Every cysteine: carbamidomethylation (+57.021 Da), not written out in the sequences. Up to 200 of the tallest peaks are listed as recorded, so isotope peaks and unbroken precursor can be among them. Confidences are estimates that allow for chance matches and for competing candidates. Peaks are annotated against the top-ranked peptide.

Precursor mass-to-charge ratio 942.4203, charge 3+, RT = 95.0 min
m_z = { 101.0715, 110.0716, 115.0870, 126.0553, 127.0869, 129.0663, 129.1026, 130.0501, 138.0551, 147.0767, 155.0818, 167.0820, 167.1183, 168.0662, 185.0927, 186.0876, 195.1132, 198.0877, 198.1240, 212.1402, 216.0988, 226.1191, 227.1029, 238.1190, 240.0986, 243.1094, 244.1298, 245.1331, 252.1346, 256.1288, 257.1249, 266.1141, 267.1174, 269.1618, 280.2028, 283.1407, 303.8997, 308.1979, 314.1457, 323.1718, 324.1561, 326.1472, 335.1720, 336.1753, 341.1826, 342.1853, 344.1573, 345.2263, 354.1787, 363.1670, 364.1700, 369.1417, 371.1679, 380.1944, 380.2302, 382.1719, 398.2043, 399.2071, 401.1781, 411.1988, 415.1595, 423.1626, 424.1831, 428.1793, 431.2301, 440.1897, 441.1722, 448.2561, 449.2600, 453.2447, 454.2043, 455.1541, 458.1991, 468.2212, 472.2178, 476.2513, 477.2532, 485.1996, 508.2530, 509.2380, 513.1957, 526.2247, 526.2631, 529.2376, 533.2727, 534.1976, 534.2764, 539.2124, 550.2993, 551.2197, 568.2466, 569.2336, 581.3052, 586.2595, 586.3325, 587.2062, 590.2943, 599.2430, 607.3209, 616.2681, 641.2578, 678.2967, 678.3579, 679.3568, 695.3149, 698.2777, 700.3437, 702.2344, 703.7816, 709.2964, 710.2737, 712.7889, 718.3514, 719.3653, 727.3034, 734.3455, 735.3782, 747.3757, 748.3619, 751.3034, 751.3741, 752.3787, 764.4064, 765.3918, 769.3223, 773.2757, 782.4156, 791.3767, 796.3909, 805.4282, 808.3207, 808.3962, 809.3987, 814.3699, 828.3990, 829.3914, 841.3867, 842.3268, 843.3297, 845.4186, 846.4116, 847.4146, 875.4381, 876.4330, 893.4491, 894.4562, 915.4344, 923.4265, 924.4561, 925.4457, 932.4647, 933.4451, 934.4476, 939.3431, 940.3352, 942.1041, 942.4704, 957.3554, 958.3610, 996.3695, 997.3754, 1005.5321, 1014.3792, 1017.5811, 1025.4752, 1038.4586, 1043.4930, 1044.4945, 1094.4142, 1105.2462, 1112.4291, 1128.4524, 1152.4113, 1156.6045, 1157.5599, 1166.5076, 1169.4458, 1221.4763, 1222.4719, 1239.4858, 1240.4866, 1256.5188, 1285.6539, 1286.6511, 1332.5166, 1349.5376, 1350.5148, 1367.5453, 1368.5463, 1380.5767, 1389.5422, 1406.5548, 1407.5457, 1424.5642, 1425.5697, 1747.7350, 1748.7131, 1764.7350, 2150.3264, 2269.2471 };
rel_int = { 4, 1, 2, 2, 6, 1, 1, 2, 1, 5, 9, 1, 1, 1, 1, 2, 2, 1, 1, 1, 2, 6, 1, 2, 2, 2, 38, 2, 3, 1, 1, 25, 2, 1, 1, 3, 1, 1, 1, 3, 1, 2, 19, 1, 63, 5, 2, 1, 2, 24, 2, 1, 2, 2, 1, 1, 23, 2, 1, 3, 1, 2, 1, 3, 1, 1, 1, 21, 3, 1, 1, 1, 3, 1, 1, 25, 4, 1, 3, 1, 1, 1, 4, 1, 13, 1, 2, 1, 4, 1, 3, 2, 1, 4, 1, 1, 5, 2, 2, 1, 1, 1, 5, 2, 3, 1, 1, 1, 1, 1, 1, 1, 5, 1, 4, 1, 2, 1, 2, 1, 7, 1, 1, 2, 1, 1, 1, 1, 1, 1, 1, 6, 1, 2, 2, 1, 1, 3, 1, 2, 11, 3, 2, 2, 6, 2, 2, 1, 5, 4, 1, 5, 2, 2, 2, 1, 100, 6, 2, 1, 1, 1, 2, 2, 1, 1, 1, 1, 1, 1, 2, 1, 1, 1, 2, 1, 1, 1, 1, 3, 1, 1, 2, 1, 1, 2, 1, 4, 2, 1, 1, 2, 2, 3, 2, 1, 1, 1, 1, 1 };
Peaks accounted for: {"147.0767": "y1+ +Q", "244.1298": "y2+ +P", "341.1826": "y3+ +P", "398.2043": "y4+ +G", "526.2631": "y5+ +Q", "751.3741": "y7+ +PQ", "808.3962": "y8+ +G", "923.4265": "y9+ +D", "1038.4586": "y10+ +D", "1166.5076": "y11+ +Q", "1764.7350": "y18+", "266.1141": "b3+ +[-17.0265]-QGP", "363.1670": "b4+ +P", "476.2513": "b5+ +L", "533.2727": "b6+ +G", "590.2943": "b7+ +G", "718.3514": "b8+ +Q", "846.4116": "b9+ +Q", "933.4451": "b10+ +S", "129.0663": "y1-H2O+", "130.0501": "y1-NH3+", "226.1191": "y2-H2O+", "227.1029": "y2-NH3+", "323.1718": "y3-H2O+", "324.1561": "y3-NH3+", "380.1944": "y4-H2O+", "509.2380": "y5-NH3+", "734.3455": "y7-NH3+", "791.3767": "y8-NH3+", "700.3437": "b8-H2O+", "828.3990": "b9-H2O+", "829.3914": "b9-NH3+", "915.4344": "b10-H2O+", "1043.4930": "b11-H2O+", "238.1190": "a3+", "335.1720": "a4+", "448.2561": "a5+", "127.0869": "GP-CO internal", "155.0818": "GP internal", "167.0820": "PS-H2O internal", "167.1183": "PP-CO internal", "185.0927": "PS internal", "186.0876": "GQ internal", "195.1132": "PP internal", "198.0877": "QS-H2O internal", "216.0988": "QS internal", "243.1094": "NQ internal", "252.1346": "GPP internal", "256.1288": "PSA internal", "257.1249": "QQ internal", "283.1407": "GPQ internal", "308.1979": "PPL internal", "314.1457": "GQQ internal", "326.1472": "QQS-H2O internal", "344.1573": "QQS internal", "354.1787": "PQQ internal", "371.1679": "GGQQ internal", "401.1781": "GQQS internal", "411.1988": "GPQQ internal", "415.1595": "DGNQ internal", "428.1793": "PSAGD internal", "453.2447": "PLGGQ internal", "472.2178": "QQSQ internal", "485.1996": "PSAGDG internal", "508.2530": "PQQGP internal", "550.2993": "PPLGGQ internal", "581.3052": "PLGGQQ internal", "101.0715": "imm(Q)", "245.1331": "y2+ isotope", "267.1174": "b3+ isotope", "336.1753": "a4+ isotope", "342.1853": "y3+ isotope", "364.1700": "b4+ isotope", "399.2071": "y4+ isotope", "449.2600": "a5+ isotope", "477.2532": "b5+ isotope", "534.2764": "b6+ isotope", "752.3787": "y7+ isotope", "809.3987": "y8+ isotope", "847.4146": "b9+ isotope", "934.4476": "b10+ isotope", "1044.4945": "b11-H2O+ isotope"}
Possible peptides:
1. [-17.0265]-QGPPLGGQQSQPSAGDGNQDDGPQQGPPQ [near certain, 99%]
Modifications: cyclisation to pyroglutamate on the N-terminus | Theoretical neutral mass: 2824.2285 Da | Bonds covered: 19 of 28 | Measured neutral mass: 2824.239 Da | Residues whose order the peaks leave open: Q1-P3, P12-N18, P23-Q24

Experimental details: The sample originates from Homo sapiens. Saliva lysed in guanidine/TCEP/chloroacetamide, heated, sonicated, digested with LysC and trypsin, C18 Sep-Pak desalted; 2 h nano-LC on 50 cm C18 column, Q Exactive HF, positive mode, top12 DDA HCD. Sample details: material: stimulated saliva; extract: LysC and trypsin digest; method: nano-LC C18 reversed phase, Q Exactive HF, top12 DDA HCD. The data were collected using HCD fragmentation.